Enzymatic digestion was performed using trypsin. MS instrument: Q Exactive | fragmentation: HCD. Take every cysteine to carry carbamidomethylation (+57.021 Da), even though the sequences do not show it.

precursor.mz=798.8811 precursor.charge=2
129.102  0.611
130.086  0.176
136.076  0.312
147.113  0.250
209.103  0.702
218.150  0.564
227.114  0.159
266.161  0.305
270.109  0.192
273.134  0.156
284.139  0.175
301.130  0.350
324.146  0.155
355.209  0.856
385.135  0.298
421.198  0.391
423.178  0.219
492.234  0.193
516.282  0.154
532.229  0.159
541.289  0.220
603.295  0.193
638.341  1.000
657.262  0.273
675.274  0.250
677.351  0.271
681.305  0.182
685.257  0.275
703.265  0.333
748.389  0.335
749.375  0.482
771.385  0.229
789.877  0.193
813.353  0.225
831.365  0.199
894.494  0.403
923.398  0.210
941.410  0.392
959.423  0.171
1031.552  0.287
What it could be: {"EGTDYHKQPWHAK": 0.99}
Mods: none | Theoretical neutral mass: 1595.7481 Da | Share of listed intensity explained: 84% | Bond coverage: 8 of 12 | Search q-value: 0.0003 | Observed mass: 1595.748 Da
Interpreted peaks: y1 = 147.113, y2 = 218.150, y3 = 355.209, y4 = 541.289, y5 = 638.341, y7 = 894.494, y8 = 1031.552, y8²⁺ = 516.282, b6 = 703.265, b7 = 831.365, b8 = 959.423, y1-H2O = 129.102, y1-NH3 = 130.086, y6-NH3 = 749.375, b3-H2O = 270.109, b4-H2O = 385.135, b6-H2O = 685.257, b7-H2O = 813.353, b8-H2O = 941.410, b11-H2O²⁺ = 681.305, a6 = 675.274, p-H2O²⁺ = 789.877, internal HA = 209.103, internal HK = 266.161, internal YH-CO = 273.134, internal PW = 284.139, internal YH = 301.130, internal WH = 324.146, internal PWH = 421.198, internal PWHA = 492.234, Y immonium = 136.076